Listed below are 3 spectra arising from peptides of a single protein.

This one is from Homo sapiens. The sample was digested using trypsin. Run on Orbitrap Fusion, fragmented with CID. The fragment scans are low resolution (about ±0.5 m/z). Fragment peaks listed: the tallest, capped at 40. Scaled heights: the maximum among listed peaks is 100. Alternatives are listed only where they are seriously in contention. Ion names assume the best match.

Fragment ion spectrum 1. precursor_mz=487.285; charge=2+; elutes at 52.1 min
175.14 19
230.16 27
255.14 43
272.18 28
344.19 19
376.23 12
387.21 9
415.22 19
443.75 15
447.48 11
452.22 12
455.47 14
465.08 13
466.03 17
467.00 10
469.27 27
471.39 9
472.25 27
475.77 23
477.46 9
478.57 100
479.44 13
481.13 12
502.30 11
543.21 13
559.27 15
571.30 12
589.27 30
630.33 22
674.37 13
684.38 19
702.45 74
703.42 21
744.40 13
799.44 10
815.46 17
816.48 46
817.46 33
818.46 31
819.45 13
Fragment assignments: {"y1": 175.14, "y2": 272.18, "y4": 472.25, "y5": 559.27, "y6": 630.33, "b1": 344.19, "b2": 415.22, "b3": 502.30, "b4": 589.27, "b5": 702.45, "b6": 799.44, "y2-17": 255.14, "b4-18": 571.30, "b5-18": 684.38, "a2": 387.21, "a5": 674.37, "precursor-18^2+": 478.57, "b5 13C": 703.42}
Best match: (tmt)-NASSIPR
Reliability: 0.99
Close rivals: none

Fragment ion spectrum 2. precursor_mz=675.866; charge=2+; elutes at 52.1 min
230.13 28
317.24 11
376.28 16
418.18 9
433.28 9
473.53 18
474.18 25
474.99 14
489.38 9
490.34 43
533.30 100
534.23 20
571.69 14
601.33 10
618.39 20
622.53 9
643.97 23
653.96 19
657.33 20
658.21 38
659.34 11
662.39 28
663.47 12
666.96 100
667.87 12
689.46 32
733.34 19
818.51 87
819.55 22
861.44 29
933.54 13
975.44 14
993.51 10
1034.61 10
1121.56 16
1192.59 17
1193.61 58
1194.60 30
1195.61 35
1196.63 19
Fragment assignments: {"y1": 376.28, "y2": 433.28, "y3": 490.34, "y4": 618.39, "y5": 689.46, "y6": 818.51, "y7": 933.54, "y8": 1034.61, "b1": 317.24, "b2": 418.18, "b3": 533.30, "b4": 662.39, "b5": 733.34, "b6": 861.44, "b8": 975.44, "y4-17": 601.33, "precursor-18^2+": 666.96, "b3 13C": 534.23, "b4 13C": 663.47, "y6 13C": 819.55}
Best match: (tmt)-STDEAQGGK(tmt)
Reliability: 0.99
Close rivals: none

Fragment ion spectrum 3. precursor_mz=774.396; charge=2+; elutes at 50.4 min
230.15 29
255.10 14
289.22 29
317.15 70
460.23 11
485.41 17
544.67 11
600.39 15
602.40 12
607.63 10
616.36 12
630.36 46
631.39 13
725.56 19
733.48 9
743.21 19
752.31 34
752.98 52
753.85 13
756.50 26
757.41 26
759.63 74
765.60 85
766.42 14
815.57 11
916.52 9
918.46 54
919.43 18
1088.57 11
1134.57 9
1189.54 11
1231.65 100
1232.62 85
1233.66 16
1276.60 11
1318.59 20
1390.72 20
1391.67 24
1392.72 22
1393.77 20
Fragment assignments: {"y4": 460.23, "y7": 733.48, "y9": 918.46, "y11": 1134.57, "y12": 1231.65, "y12^2+": 616.36, "b1": 317.15, "b4": 630.36, "b6": 815.57, "b7": 916.52, "b9": 1088.57, "b10": 1189.54, "b11": 1276.60, "y2-17": 255.10, "a1": 289.22, "a4": 602.40, "precursor-18^2+": 765.60, "b4 13C": 631.39, "y9 13C": 919.43, "y12 13C": 1232.62}
Best match: (tmt)-SPSEGQTATTSPR
Reliability: 0.99
Close rivals: none

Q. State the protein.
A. Adenomatous polyposis coli protein (APC, P25054).